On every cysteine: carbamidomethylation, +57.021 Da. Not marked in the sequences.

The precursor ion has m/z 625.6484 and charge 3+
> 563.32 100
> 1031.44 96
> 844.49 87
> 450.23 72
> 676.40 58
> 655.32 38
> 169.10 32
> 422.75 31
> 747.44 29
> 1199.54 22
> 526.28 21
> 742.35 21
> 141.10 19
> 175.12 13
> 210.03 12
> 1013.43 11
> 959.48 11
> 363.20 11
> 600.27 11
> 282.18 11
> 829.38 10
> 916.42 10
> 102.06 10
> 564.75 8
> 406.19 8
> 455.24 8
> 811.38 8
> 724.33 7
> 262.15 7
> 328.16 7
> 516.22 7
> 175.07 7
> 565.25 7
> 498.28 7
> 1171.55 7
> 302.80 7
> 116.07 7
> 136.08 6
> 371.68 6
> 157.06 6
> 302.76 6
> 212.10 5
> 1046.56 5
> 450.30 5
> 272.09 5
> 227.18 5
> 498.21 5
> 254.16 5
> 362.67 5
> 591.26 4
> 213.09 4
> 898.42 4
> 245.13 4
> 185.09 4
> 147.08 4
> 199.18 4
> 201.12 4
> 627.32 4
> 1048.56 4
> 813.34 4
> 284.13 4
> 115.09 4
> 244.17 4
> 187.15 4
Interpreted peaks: immonium E = 102.06; internal PA-28 = 141.10; internal SS-28 = 147.08; internal SS-18 = 157.06; internal PA = 169.10; internal SS = 175.07; y1 = 175.12; internal PS = 185.09; internal IL-28 = 199.18; internal LS = 201.12; internal DP = 213.09; internal IL = 227.18; y2-17 = 245.13; b2 = 254.16; y2 = 262.15; internal PAI = 282.18; internal DPA = 284.13; b6(2+) = 328.16; b7-18(2+) = 362.67; y3 = 363.20; b7(2+) = 371.68; b8-18(2+) = 406.19; y8(2+) = 422.75; y4 = 450.23; b4 = 455.24; a5 = 498.28; b10(2+) = 516.22; b5 = 526.28; y5 = 563.32; b11(2+) = 564.75; b12-18(2+) = 591.26; b12(2+) = 600.27; a6 = 627.32; b6 = 655.32; y6 = 676.40; b7-18 = 724.33; b7 = 742.35; y7 = 747.44; b8 = 829.38; y8 = 844.49; b9 = 916.42; b10-18 = 1013.43; b10 = 1031.44; y10 = 1046.56; a12 = 1171.55; b12 = 1199.54
Top hit: RPSNAESSSDPAILSTSR - 99%
Formula: C75H127N25O31
Mass error: +5.5 ppm
Share of listed intensity explained: 89%
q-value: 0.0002
From protein: CST complex subunit STN1 (Stn1, Q6AYD2)
Order taken from the database: R1-P2, S3-N4

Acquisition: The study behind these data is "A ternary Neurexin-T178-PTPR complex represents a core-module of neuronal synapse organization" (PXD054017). Species listed for the study: Mus musculus and Rattus norvegicus. The digesting enzyme was trypsin. Method used for fragmentation: HCD.